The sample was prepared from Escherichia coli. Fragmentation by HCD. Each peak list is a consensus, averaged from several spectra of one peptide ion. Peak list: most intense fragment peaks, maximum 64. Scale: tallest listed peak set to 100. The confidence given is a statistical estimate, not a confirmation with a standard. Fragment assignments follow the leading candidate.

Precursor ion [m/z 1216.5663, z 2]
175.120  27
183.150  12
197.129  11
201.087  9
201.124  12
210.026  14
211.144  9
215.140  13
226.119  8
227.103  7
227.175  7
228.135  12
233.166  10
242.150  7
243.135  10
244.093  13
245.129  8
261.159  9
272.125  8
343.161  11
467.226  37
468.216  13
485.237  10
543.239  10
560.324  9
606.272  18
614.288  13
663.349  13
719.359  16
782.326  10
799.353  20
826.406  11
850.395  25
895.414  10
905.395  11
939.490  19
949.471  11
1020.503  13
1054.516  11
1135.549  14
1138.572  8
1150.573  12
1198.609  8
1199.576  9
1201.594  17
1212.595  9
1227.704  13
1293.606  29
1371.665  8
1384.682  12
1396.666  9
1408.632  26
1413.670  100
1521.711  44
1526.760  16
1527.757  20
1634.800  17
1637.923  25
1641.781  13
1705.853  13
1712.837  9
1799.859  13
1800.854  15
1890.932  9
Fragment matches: 175.120 is y1 +R, 663.349 is y6, 826.406 is y7 +Y, 939.490 is y8 +L, 1054.516 is y9 +D, 1201.594 is y10 +F, 1413.670 is y12 +PD, 1526.760 is y13 +I, 1641.781 is y14 +D, 1712.837 is y15 +A, 1799.859 is y16 +S, 243.135 is b2 +EL, 1396.666 is y12-17, 468.216 is b5-18, 215.140 is a2, 244.093 is internal GN[Deamidated]A, 1527.757 is y13 isotope, 1800.854 is y16 isotope
Proposed sequence: ELGN[Deamidated]AFSADIPDFDLYSSNTVR - very strong, 99%
Modifications: deamidation on N4
Monoisotopic mass: 2431.1179 Da
Backbone bonds with an ion: 12 of 21
Source protein: Lipopolysaccharide core heptose(II)-phosphate phosphatase (ais, P45565)
Protein positions: 89-110
Species: Escherichia coli